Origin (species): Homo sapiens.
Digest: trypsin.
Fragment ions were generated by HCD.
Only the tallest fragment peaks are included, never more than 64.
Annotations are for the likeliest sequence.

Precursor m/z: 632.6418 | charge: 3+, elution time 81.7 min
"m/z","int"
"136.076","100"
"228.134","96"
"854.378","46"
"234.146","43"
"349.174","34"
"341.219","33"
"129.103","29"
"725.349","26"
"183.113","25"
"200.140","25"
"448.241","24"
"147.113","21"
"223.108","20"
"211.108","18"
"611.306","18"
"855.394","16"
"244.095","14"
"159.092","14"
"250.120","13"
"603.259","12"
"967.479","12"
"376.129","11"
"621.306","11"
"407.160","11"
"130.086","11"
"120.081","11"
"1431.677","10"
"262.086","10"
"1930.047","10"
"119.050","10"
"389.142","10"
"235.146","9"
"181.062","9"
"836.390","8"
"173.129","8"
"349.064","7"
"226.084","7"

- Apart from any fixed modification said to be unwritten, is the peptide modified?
  Yes. Reportable: oxidation on M6.

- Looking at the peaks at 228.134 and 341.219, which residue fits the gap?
  The separation is 113.085, consistent with leucine or isoleucine (L/I) at residue mass 113.084.

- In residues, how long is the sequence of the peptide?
  A total of 16 residues.

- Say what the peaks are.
  y1 +K (147.11); y2 +S (234.15); y3 +D (349.17); y4 +V (448.24); y5 +Y (611.31); y6 +N (725.35); y8 +IE (967.48); b2 +LN (228.13); b3 +L (341.22); y1-H2O (129.10); y1-NH3 (130.09); y7-H2O (836.39); b2-NH3 (211.11); b12-NH3 (1431.68); a2 (200.14); int(EN-H2O) (226.08); int(EN) (244.10); int(NM(+15.99)) (262.09); int(NM(+15.99)N) (376.13); int(ENY) (407.16); imm Y (136.08)

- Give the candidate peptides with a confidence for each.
  LNLVNM(+15.99)NNIENYVDSK - 99%